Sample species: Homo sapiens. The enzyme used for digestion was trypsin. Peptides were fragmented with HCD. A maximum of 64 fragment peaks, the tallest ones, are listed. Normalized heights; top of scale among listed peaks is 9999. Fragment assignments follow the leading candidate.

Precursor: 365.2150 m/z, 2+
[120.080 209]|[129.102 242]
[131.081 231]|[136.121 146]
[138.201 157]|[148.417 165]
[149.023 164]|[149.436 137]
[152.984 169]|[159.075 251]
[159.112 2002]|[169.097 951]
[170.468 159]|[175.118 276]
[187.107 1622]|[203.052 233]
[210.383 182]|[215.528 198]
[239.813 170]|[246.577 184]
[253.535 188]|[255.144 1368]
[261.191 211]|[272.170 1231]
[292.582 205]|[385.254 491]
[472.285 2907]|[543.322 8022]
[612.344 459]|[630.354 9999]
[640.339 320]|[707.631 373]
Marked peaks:
  175.118 y1 +R
  272.170 y2 +P
  385.254 y3 +L
  472.285 y4 +S
  543.322 y5 +A
  630.354 y6 +S
  187.107 b2 +VS
  255.144 y2-NH3
  612.344 y6-H2O
  169.097 b2-H2O
  159.112 a2
  131.081 int(SA-CO)
  159.075 int(SA)
Interpretation: VSASLPR
ID confidence: 0.99
Alternative assignments: -
Formula: C31H56N10O10 | Theoretical neutral mass: 728.4181 Da | Precursor mass error: -3.6 ppm | Share of listed intensity explained: 89% | Protein's organism: Homo sapiens | Observed mass: 728.415 Da | Order taken from the database: none